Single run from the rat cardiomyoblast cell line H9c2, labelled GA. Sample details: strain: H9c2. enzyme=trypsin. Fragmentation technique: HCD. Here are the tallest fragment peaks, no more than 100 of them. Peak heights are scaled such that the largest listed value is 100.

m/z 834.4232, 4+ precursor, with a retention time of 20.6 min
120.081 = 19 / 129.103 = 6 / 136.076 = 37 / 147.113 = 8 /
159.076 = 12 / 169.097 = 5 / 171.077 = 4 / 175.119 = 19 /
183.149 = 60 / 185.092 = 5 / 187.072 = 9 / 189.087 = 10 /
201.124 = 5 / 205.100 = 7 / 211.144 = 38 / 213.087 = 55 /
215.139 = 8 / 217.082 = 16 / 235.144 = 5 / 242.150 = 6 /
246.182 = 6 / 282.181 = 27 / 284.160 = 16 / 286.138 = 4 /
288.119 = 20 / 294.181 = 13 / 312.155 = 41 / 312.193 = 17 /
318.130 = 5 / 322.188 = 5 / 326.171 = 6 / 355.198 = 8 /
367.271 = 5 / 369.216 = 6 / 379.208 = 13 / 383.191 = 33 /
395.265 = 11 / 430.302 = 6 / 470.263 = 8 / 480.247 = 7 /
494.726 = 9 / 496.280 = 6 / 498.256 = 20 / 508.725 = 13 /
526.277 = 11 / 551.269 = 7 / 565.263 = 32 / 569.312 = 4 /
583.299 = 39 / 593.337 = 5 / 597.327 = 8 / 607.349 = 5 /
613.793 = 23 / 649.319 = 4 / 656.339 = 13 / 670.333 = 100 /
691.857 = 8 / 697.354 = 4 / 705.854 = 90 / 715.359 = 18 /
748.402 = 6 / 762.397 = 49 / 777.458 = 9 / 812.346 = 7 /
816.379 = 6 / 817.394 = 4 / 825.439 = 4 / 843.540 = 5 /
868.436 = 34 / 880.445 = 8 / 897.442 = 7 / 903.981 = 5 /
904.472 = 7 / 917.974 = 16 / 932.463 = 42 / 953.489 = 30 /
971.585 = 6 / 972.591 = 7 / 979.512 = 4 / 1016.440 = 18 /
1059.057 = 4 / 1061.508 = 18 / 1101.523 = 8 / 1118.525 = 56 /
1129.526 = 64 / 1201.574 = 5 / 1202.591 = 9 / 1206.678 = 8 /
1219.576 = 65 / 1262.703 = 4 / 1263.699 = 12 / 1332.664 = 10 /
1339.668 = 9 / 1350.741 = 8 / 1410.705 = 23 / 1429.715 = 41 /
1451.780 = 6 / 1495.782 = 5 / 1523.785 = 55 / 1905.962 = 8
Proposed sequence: TMTFHGHGFLPLALPDVAPITGEVYSGFGFR
Match probability: 99%
Modified residues: none
Chemical formula: C157H228N38O41S
Theoretical neutral mass: 3333.6645 Da
Precursor mass error: -0.2 ppm
Backbone bonds with an ion: 21 of 30
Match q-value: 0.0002
Measured neutral mass: 3333.664 Da
Order not fixed by the main ion series: T1-H7, G8-F9, P15-D16, V24-Y25
Fragment ions:
y1 175.119
y2 322.188
y3 379.208
y4 526.277
y5 583.299
y6 670.333
y8 932.463
y9 1061.508
y10 1118.525
y11 1219.576
y12 1332.664
y13 1429.715
y13^2 715.359
b7 812.346
b9 1016.440
b9^2 508.725
b10 1129.526
b10^2 565.263
b11^2 613.793
b12 1339.668
b13 1410.705
b13^2 705.854
b14 1523.785
b14^2 762.397
b16^2 868.436
b17^2 917.974
b18 1905.962
b18^2 953.489
y11-18 1201.574
y17-18^2 897.442
a2 205.100
a14 1495.782
int. TG 159.076
int. AP 169.097
int. LP-28 183.149
int. PD-28 185.092
int. GE 187.072
int. LP 211.144
int. PD 213.087
int. IT 215.139
int. PLA 282.181
int. DVA 286.138
int. TGE 288.119
int. PIT-18 294.181
int. PDV 312.155
int. PIT 312.193
int. LPD 326.171
int. PITG 369.216
int. PDVA 383.191
int. LPLA 395.265
int. PDVAP 480.247
int. PITGE 498.256
int. PITGEV 597.327
int. PLALPD 607.349
F immonium 120.081
Y immonium 136.076